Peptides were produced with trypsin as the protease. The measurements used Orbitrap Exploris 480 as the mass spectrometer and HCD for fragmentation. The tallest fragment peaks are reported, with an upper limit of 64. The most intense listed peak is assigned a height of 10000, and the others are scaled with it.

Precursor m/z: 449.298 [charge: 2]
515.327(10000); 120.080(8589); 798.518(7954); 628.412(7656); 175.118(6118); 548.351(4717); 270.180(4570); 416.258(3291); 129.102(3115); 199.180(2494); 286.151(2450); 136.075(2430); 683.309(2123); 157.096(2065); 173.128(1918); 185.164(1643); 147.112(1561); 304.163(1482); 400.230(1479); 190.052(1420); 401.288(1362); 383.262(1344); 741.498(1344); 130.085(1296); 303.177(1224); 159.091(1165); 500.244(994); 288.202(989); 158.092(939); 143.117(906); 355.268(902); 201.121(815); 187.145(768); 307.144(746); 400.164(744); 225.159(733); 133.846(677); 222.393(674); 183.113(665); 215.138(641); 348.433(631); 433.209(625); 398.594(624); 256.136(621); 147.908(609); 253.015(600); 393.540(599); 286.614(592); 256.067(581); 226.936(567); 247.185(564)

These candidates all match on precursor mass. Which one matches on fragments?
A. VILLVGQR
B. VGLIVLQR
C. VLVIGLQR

Candidate B, VGLIVLQR. In terms of matched b and y ions, the counts are 3 for A, 10 for B and 4 for C.

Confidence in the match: 99%
Matched peaks: 129.102 (a2+), 157.096 (b2+), 158.092 (y1-NH3+), 175.118 (y1+), 270.180 (b3+), 286.151 (y2-NH3+), 303.177 (y2+), 355.268 (a4+), 383.262 (b4+), 416.258 (y3+), 515.327 (y4+), 628.412 (y5+), 741.498 (y6+), 798.518 (y7+)